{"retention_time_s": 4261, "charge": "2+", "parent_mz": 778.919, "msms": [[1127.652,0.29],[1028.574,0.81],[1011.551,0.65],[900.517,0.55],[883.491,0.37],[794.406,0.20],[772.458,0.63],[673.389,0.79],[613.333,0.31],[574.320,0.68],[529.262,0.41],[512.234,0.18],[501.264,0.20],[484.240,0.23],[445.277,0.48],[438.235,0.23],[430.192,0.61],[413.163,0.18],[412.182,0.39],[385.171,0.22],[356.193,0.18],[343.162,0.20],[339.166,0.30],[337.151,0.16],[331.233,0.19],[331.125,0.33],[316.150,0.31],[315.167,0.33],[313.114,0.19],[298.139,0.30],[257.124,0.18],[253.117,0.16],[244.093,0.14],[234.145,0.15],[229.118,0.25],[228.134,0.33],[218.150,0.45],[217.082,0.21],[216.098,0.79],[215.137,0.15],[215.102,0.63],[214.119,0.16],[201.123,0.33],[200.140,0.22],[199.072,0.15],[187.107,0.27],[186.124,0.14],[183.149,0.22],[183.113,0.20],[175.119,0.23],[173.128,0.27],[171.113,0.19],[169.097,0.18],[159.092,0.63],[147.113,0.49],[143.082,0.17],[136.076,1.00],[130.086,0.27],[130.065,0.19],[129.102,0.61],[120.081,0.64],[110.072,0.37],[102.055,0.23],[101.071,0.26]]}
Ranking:
* VDTNVQQVVENLAK | 99%
Mods: none; Elemental formula: C66H113N19O24; Monoisotopic mass: 1555.8206 Da; Explained intensity: 71%; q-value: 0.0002; Neutral mass: 1555.823 Da; Stretches of unproven order: V1-D2
Annotated peaks:
imm Q: 101.071
imm E: 102.055
y1-18: 129.102
y1-17: 130.086
y1: 147.113
int NV-28: 186.124
a2: 187.107
int DT-18: 199.072
y2-18: 200.140
y2-17: 201.123
int NV: 214.119
b2: 215.102
int TN: 216.098
int DT: 217.082
y2: 218.150
int VQ: 228.134
int VE: 229.118
int EN: 244.093
int QQ: 257.124
b3-18: 298.139
int DTN-18: 313.114
int TNV: 315.167
b3: 316.150
int DTN: 331.125
y3: 331.233
int VEN: 343.162
int VQQ: 356.193
b4-18: 412.182
b4-17: 413.163
b4: 430.192
y4: 445.277
a5: 501.264
b5-17: 512.234
b5: 529.262
y5: 574.320
y6: 673.389
y7: 772.458
y8-17: 883.491
y8: 900.517
y9-17: 1011.551
y9: 1028.574
y10: 1127.652

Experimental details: The sample derives from Drosophila melanogaster. Protein cleavage by trypsin. The spectra come from Q Exactive, and fragmentation was by HCD.